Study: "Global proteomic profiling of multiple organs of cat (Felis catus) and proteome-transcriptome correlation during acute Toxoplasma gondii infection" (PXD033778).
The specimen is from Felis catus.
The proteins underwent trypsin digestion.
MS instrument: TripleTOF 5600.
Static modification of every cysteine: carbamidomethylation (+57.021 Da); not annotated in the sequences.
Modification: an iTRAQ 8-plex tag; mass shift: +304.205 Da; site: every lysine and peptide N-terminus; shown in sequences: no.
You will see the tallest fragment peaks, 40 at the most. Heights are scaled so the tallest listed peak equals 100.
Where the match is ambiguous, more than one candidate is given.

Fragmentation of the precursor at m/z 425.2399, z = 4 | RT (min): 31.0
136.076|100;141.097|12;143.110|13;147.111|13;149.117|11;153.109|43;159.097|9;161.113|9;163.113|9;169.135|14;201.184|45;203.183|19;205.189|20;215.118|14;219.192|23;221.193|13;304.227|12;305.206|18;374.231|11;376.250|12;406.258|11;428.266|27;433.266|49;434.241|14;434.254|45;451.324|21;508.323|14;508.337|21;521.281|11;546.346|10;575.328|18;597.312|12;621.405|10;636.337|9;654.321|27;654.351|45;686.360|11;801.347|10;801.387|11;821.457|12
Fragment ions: y1 451.324, y2 508.337, b1 434.254, b2 597.312, b3 654.351, b4 801.387, b3-18 636.337, a1 406.258, Imm-Y 136.076
Peptide candidates:
* EYGM[Oxidation]IYLGK - confident
Monoisotopic mass: 1696.9320 Da; Precursor error: -0.9 ppm; Bond coverage: 6 of 8; From protein: Staphylococcal nuclease domain-containing protein (SND1, A0ABI7WSD9); Protein positions: 108-116; Precursor neutral mass: 1696.930 Da; Order not shown by the fragments: I5-L7